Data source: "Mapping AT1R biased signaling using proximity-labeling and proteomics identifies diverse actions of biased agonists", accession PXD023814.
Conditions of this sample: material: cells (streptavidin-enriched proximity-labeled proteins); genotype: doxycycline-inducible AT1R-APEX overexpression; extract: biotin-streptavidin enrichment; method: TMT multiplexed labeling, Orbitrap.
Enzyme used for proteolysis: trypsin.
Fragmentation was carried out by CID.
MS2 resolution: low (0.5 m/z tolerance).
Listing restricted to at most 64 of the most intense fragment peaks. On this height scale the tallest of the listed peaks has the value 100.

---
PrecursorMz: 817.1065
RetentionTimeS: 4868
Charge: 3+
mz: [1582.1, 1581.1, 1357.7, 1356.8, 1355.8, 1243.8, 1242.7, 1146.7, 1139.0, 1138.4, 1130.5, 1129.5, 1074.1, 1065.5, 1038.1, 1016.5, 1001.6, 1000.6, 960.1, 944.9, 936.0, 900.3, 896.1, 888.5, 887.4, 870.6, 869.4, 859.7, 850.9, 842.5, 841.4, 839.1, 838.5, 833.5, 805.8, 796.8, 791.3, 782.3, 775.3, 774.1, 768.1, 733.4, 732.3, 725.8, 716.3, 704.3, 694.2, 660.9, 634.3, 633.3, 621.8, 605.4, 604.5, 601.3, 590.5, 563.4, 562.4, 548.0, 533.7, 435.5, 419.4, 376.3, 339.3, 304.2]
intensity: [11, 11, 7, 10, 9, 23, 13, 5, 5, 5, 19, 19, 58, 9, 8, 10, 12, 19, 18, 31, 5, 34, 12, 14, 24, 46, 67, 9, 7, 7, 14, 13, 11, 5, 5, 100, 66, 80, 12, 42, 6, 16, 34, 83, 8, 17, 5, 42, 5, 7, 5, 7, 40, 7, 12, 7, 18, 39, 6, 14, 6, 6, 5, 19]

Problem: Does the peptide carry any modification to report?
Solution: Yep: a TMT 6/10/11-plex tag on the N-terminus.

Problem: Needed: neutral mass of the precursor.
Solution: Neutral mass: 2448.298 Da; formula: (m/z − 1.00728) × 3.

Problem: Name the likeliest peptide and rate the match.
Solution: [+229.1629]-SINGMHPQLLELLNQLDER
Conf.: high, 99%

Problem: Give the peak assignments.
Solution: 304.2 is y2 | 887.4 is y7 | 1000.6 is y8 | 1129.5 is y9 | 1242.7 is y10 | 621.8 is y10++ | 1355.8 is y11 | 791.3 is y13++ | 859.7 is y14++ | 601.3 is b4 | 732.3 is b5 | 869.4 is b6 | 435.5 is b6++ | 548.0 is b8++ | 604.5 is b9++ | 660.9 is b10++ | 725.8 is b11++ | 782.3 is b12++ | 838.5 is b13++ | 1016.5 is b16++ | 1138.4 is b18++ | 704.3 is a5 | 841.4 is a6 | 733.4 is b5 isotope | 870.6 is b6 isotope | 888.5 is y7 isotope | 1001.6 is y8 isotope

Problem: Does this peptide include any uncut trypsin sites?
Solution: No, none.

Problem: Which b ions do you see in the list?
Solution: b4, b5, b6, b8, b9, b10, b11, b12, b13, b16 and b18.

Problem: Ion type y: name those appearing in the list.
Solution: y2, y7, y8, y9, y10, y11, y13 and y14.

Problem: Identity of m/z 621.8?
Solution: m/z 621.8, ion y10++, the last 10 residues (LELLNQLDER), charge 2+.